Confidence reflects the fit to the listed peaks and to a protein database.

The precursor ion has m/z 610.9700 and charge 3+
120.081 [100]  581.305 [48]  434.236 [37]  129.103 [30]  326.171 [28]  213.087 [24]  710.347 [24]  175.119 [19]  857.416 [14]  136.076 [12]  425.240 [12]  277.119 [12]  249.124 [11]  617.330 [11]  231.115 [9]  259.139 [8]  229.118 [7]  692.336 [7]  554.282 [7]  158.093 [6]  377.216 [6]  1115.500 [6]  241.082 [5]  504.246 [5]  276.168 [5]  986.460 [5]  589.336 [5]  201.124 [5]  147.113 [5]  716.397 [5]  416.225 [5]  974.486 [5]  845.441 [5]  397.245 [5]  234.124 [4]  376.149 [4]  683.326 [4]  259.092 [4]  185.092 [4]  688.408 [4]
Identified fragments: 175.119 = y1 +R | 276.168 = y2 +T | 377.216 = y3 +T | 434.236 = y4 +G | 581.305 = y5 +F | 710.347 = y6 +E | 857.416 = y7 +F | 986.460 = y8 +E | 1115.500 = y9 +E | 504.246 = b4 | 617.330 = b5 +I | 716.397 = b6 +V | 845.441 = b7 +E | 974.486 = b8 +E | 158.093 = y1-NH3 | 259.139 = y2-NH3 | 416.225 = y4-H2O | 692.336 = y6-H2O | 589.336 = a5 | 688.408 = a6 | 185.092 = int. PD-CO | 201.124 = int. DI-CO | 213.087 = int. PD | 229.118 = int. DI | 241.082 = int. EE-H2O | 249.124 = int. EF-CO | 259.092 = int. EE | 277.119 = int. EF | 326.171 = int. PDI | 376.149 = int. YPD | 425.240 = int. PDIV | 554.282 = int. PDIVE | 683.326 = int. PDIVEE | 120.081 = immonium F | 136.076 = immonium Y
Match: KYPDIVEEFEFGTTR, high, 99%
Calculated monoisotopic mass: 1829.8836 Da
Share of listed intensity explained: 90%
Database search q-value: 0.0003
Protein: Zinc carboxypeptidase family protein (TDE_0399, Q73QP4)
Order taken from the database: K1-D4

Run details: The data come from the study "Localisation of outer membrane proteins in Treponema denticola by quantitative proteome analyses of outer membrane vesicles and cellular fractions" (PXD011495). Sample organism: Treponema denticola ATCC 35405. Experimental condition: strain: ATCC 35405. Cleaved with trypsin. Instrument used: Q Exactive. Fragmentation used: HCD.